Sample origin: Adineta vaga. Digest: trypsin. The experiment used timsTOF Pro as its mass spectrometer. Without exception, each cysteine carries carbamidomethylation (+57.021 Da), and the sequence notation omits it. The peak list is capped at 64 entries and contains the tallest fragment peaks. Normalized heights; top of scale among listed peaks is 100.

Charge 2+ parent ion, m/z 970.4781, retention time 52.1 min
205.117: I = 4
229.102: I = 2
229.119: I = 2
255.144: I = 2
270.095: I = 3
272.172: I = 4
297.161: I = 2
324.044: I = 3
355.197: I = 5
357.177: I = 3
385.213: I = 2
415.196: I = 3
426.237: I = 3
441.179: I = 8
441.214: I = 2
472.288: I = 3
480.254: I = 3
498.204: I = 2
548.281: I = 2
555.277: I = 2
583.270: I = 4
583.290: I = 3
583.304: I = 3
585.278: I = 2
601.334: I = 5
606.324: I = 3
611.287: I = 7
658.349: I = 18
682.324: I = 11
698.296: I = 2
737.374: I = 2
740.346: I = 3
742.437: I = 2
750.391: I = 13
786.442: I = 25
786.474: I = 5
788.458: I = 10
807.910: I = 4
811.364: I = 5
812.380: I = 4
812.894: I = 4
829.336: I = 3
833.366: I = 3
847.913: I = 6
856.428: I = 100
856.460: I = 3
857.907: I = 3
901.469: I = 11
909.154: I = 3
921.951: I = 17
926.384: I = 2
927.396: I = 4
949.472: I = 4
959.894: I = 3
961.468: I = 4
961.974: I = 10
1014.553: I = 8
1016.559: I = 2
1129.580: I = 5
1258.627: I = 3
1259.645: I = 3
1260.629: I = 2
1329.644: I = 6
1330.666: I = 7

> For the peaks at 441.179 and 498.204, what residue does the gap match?
The residue mass of glycine (G) is 57.021, which matches the gap of 57.025.

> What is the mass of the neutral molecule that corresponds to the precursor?
1938.942 Da, from (m/z − 1.00728) × 2.

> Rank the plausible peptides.
PMPDGLAEDIDKGEVTPR (confident, 99%)

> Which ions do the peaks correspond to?
229.10 -> b2; 229.12 -> int(DI); 255.14 -> y2-NH3; 272.17 -> y2; 357.18 -> int(DGLA); 441.18 -> b4; 472.29 -> y4; 498.20 -> b5; 583.27 -> int(PDGLAE); 583.29 -> a6; 601.33 -> y5; 611.29 -> b6; 658.35 -> y6; 682.32 -> b7; 750.39 -> y14++; 786.44 -> y7; 807.91 -> y15++; 811.36 -> b8; 847.91 -> y16-NH3++; 856.43 -> y16++; 901.47 -> y8; 921.95 -> y17++; 926.38 -> b9; 961.47 -> parent-H2O++; 961.97 -> parent-NH3++; 1014.55 -> y9; 1129.58 -> y10; 1258.63 -> y11; 1329.64 -> y12

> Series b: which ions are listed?
b2, b4, b5, b6, b7, b8 and b9.

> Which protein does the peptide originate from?
Tr-type G domain-containing protein (BJG266_LOCUS14006, A0A814E8W7, Adineta steineri), residues 595 to 612 (not unique: other genes encoding it, 12).